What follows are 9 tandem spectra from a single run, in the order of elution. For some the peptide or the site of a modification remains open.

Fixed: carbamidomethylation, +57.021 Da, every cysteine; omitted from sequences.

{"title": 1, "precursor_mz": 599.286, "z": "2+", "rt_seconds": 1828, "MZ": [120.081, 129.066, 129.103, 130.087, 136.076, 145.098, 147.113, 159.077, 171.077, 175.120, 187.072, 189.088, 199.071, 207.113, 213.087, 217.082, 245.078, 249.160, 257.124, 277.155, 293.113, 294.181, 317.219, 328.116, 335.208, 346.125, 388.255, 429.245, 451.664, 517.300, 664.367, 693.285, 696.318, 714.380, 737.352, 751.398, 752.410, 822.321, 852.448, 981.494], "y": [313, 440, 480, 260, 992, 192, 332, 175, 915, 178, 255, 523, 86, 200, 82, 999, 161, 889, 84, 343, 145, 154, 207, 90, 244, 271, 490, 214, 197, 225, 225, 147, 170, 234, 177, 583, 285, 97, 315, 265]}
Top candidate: TDETSFEAGIK
Confidence: 99%
Backbone bonds with an ion: 8 of 10
Precursor neutral mass: 1196.557 Da
Ion assignments:
m/z 120.081: immonium F
m/z 129.066: internal-AG
m/z 129.103: y1-H2O+
m/z 130.087: y1-NH3+
m/z 147.113: y1+
m/z 189.088: a2+
m/z 199.071: b2-H2O+
m/z 217.082: b2+
m/z 245.078: internal-DE
m/z 317.219: y3+
m/z 328.116: b3-H2O+
m/z 346.125: b3+
m/z 388.255: y4+
m/z 517.300: y5+
m/z 664.367: y6+
m/z 751.398: y7+
m/z 852.448: y8+
m/z 981.494: y9+

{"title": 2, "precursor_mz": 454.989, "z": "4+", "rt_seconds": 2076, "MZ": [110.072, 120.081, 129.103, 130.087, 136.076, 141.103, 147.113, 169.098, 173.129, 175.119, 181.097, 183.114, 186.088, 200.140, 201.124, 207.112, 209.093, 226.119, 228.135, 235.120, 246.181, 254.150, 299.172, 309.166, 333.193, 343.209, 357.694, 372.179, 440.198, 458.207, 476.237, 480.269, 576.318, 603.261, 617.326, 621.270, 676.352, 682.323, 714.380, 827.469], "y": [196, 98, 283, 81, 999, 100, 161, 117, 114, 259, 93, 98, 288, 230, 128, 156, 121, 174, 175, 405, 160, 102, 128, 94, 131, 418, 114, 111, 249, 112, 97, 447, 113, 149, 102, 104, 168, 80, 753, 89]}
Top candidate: PAGMTYAANILPHHPAR
Confidence: 99%
Backbone bonds with an ion: 10 of 16
Precursor neutral mass: 1815.927 Da
Ion assignments:
m/z 110.072: immonium H
m/z 136.076: immonium Y
m/z 141.103: a2+
m/z 169.098: b2+
m/z 175.119: y1+
m/z 186.088: internal-AN
m/z 200.140: internal-NI-CO
m/z 226.119: b3+
m/z 228.135: internal-NI
m/z 235.120: internal-PH
m/z 299.172: internal-ANI
m/z 309.166: y5++
m/z 343.209: y3+
m/z 357.694: y6++
m/z 372.179: internal-PHH
m/z 440.198: b5-H2O+
m/z 458.207: b5+
m/z 480.269: y4+
m/z 603.261: b6-H2O+
m/z 617.326: y5+
m/z 621.270: b6+
m/z 714.380: y6+
m/z 827.469: y7+

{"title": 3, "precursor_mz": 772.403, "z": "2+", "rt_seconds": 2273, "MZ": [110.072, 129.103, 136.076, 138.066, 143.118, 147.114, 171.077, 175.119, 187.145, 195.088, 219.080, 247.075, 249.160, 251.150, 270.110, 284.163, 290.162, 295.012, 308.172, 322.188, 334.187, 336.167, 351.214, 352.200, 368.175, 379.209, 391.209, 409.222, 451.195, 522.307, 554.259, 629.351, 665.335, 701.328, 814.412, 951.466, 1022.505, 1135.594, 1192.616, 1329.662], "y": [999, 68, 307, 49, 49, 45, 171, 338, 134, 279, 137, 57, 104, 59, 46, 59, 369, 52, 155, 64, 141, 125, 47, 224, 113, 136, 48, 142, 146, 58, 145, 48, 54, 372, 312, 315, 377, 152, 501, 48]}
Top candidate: TLHGLAHIFSYER
Confidence: 99%
Backbone bonds with an ion: 9 of 12
Precursor neutral mass: 1542.791 Da
Ion assignments:
m/z 110.072: immonium H
m/z 136.076: immonium Y
m/z 175.119: y1+
m/z 187.145: a2+
m/z 195.088: internal-HG
m/z 251.150: internal-LH
m/z 308.172: internal-LHG
m/z 322.188: internal-LAH
m/z 334.187: b3-H2O+
m/z 352.200: b3+
m/z 379.209: internal-HGLA
m/z 391.209: b4-H2O+
m/z 409.222: b4+
m/z 522.307: b5+
m/z 554.259: y4+
m/z 665.335: y11++
m/z 701.328: y5+
m/z 814.412: y6+
m/z 951.466: y7+
m/z 1022.505: y8+
m/z 1135.594: y9+
m/z 1192.616: y10+
m/z 1329.662: y11+

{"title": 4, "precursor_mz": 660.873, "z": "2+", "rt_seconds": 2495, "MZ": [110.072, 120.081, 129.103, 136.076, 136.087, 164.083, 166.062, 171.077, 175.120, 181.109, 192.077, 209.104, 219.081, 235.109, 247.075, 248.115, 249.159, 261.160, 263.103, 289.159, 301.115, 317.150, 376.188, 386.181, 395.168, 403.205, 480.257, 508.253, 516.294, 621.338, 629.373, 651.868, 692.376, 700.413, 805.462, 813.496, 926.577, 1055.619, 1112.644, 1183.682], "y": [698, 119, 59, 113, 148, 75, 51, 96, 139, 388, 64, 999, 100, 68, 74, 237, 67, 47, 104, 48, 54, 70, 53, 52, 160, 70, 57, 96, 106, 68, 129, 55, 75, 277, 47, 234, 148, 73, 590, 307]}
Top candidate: HAGELLALLNNR
Confidence: 99%
Backbone bonds with an ion: 11 of 11
Precursor neutral mass: 1319.731 Da
Ion assignments:
m/z 110.072: immonium H
m/z 175.120: y1+
m/z 181.109: a2+
m/z 209.104: b2+
m/z 248.115: b3-H2O+
m/z 289.159: y2+
m/z 386.181: y3-NH3+
m/z 395.168: b4+
m/z 403.205: y3+
m/z 480.257: a5+
m/z 508.253: b5+
m/z 516.294: y4+
m/z 621.338: b6+
m/z 629.373: y5+
m/z 651.868: precursor-H2O++
m/z 692.376: b7+
m/z 700.413: y6+
m/z 805.462: b8+
m/z 813.496: y7+
m/z 926.577: y8+
m/z 1055.619: y9+
m/z 1112.644: y10+
m/z 1183.682: y11+

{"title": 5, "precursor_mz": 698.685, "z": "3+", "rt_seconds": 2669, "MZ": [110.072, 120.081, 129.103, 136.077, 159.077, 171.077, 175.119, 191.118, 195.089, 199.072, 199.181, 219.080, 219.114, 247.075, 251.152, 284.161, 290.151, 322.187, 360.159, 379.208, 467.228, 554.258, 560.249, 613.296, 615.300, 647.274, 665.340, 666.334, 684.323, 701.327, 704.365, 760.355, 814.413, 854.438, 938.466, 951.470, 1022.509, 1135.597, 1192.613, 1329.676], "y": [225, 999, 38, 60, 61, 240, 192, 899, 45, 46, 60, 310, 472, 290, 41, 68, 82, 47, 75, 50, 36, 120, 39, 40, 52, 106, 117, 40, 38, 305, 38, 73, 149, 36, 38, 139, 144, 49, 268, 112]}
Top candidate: AFASSSTLHGLAHIFSYER
Confidence: 99%
Backbone bonds with an ion: 12 of 18
Precursor neutral mass: 2093.033 Da
Ion assignments:
m/z 110.072: immonium H
m/z 120.081: immonium F
m/z 136.077: immonium Y
m/z 159.077: internal-AS
m/z 175.119: y1+
m/z 191.118: a2+
m/z 195.089: internal-HG
m/z 219.114: b2+
m/z 251.152: internal-LH
m/z 290.151: b3+
m/z 322.187: internal-LAH
m/z 379.208: internal-HGLA
m/z 467.228: y3+
m/z 554.258: y4+
m/z 665.340: y11++
m/z 701.327: y5+
m/z 814.413: y6+
m/z 938.466: y17++
m/z 951.470: y7+
m/z 1022.509: y8+
m/z 1135.597: y9+
m/z 1192.613: y10+
m/z 1329.676: y11+

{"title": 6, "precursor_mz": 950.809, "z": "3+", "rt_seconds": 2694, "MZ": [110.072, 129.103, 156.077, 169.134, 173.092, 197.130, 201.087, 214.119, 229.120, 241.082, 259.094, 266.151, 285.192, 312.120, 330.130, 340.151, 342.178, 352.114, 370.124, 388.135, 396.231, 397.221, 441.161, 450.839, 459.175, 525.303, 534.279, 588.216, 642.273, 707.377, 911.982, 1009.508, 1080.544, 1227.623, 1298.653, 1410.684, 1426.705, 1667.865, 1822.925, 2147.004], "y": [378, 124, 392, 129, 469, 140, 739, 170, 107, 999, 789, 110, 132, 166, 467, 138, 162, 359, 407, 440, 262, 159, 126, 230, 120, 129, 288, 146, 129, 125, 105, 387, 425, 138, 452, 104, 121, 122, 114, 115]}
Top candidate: AEEEEVGGVQPVSIQAFASSSTLHGLAH
Confidence: 90%
Backbone bonds with an ion: 13 of 27
Precursor neutral mass: 2849.405 Da
Ion assignments:
m/z 110.072: immonium H
m/z 156.077: y1+
m/z 169.134: internal-PV-CO
m/z 173.092: a2+
m/z 197.130: internal-PV
m/z 201.087: b2+
m/z 214.119: internal-VGG
m/z 229.120: internal-EV
m/z 241.082: internal-EE-H2O
m/z 259.094: internal-EE
m/z 312.120: b3-H2O+
m/z 330.130: b3+
m/z 342.178: internal-GGVQ
m/z 370.124: internal-EEE-H2O
m/z 388.135: internal-EEE
m/z 397.221: y4+
m/z 441.161: b4-H2O+
m/z 459.175: b4+
m/z 525.303: internal-PVSIQ
m/z 534.279: y5+
m/z 588.216: b5+
m/z 911.982: y18++
m/z 1009.508: y10+
m/z 1080.544: y11+
m/z 1227.623: y12+
m/z 1298.653: y13+
m/z 1426.705: y14+

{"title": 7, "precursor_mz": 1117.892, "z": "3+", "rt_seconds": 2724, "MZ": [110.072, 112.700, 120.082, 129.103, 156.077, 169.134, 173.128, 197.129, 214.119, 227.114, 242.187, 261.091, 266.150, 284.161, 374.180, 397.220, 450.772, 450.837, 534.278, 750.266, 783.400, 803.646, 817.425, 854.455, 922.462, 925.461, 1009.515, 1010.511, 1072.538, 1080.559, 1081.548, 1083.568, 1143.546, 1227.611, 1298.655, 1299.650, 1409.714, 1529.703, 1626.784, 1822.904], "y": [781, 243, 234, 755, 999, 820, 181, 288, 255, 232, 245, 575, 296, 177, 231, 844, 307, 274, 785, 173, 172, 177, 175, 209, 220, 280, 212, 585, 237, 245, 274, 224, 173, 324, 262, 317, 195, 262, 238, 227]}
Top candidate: MELKAEEEEVGGVQPVSIQAFASSSTLHGLAH
Confidence: 90%
Backbone bonds with an ion: 13 of 31
Precursor neutral mass: 3350.654 Da
Ion assignments:
m/z 110.072: immonium H
m/z 120.082: immonium F
m/z 156.077: y1+
m/z 169.134: internal-PV-CO
m/z 197.129: internal-PV
m/z 214.119: internal-VGG
m/z 227.114: y2+
m/z 242.187: internal-LK
m/z 261.091: b2+
m/z 266.150: internal-PVS-H2O
m/z 284.161: internal-PVS
m/z 374.180: b3+
m/z 397.220: y4+
m/z 534.278: y5+
m/z 817.425: y8-H2O+
m/z 854.455: y17-H2O++
m/z 922.462: y9+
m/z 1009.515: y10+
m/z 1080.559: y11+
m/z 1227.611: y12+
m/z 1298.655: y13+
m/z 1299.650: y13+ iso1
m/z 1409.714: b27++
m/z 1529.703: b14+
m/z 1626.784: b15+

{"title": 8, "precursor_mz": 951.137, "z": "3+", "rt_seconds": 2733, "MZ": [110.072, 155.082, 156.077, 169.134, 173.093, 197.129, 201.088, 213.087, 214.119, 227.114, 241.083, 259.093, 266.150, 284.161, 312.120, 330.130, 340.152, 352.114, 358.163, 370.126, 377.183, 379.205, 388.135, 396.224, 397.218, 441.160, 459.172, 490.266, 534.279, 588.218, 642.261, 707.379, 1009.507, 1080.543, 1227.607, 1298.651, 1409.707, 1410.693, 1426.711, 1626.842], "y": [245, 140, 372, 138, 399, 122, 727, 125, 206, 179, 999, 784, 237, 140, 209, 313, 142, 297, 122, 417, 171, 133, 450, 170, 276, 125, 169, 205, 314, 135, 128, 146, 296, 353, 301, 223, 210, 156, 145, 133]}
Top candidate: AEEEEVGGVQPVSIQAFASSSTLHGLAH picked at isotope +1
Confidence: 90%
Backbone bonds with an ion: 13 of 27
Precursor neutral mass: 2850.389 Da (M+1 peak)
Ion assignments:
m/z 110.072: immonium H
m/z 156.077: y1+
m/z 169.134: internal-PV-CO
m/z 173.093: a2+
m/z 197.129: internal-PV
m/z 201.088: b2+
m/z 214.119: internal-VGG
m/z 227.114: y2+
m/z 241.083: internal-EE-H2O
m/z 259.093: internal-EE
m/z 266.150: internal-PVS-H2O
m/z 284.161: internal-PVS
m/z 312.120: b3-H2O+
m/z 330.130: b3+
m/z 340.152: internal-EEV-H2O
m/z 358.163: internal-EEV
m/z 370.126: internal-EEE-H2O
m/z 377.183: internal-AFAS
m/z 388.135: internal-EEE
m/z 397.218: y4+
m/z 441.160: b4-H2O+
m/z 459.172: b4+
m/z 534.279: y5+
m/z 588.218: b5+
m/z 1009.507: y10+
m/z 1080.543: y11+
m/z 1227.607: y12+
m/z 1298.651: y13+
m/z 1426.711: y14+

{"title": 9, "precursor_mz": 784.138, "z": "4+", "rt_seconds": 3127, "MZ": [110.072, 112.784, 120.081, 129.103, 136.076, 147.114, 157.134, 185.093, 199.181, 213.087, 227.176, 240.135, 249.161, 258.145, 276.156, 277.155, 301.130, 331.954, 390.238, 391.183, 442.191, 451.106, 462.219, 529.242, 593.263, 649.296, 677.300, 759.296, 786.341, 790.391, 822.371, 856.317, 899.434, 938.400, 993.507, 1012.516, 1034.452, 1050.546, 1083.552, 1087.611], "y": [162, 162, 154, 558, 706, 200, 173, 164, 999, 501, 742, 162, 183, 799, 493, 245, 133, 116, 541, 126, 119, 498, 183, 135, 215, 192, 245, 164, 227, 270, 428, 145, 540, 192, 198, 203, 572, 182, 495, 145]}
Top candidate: DLYHAGELLALLNNRYEIPDTQMADEK picked at isotope +1
Confidence: 75%
Lower-ranked matches: DLYHAGELLALLNN[+0.9840]RYEIPDTQMADEK (confidence 10%); DLYHAGELLALLN[+0.9840]NRYEIPDTQMADEK (confidence 5%)
Precursor neutral mass: 3132.523 Da (M+1 peak)
Ion assignments (first sequence):
m/z 110.072: immonium H
m/z 129.103: y1-H2O+
m/z 136.076: immonium Y
m/z 147.114: y1+
m/z 185.093: internal-PD-CO
m/z 199.181: internal-LL-CO
m/z 213.087: internal-PD
m/z 227.176: internal-LL
m/z 249.161: internal-LY-CO
m/z 258.145: y2-H2O+
m/z 276.156: y2+
m/z 277.155: internal-LY
m/z 301.130: internal-YH
m/z 391.183: y3+
m/z 462.219: y4+
m/z 529.242: b4+
m/z 593.263: y5+
m/z 786.341: b7+
m/z 822.371: y7+
m/z 899.434: b8+
m/z 993.507: b17++
m/z 1012.516: b9+
m/z 1034.452: y9+
m/z 1083.552: b10+

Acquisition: In terms of species, the sample is from Homo sapiens. Method used for fragmentation: HCD.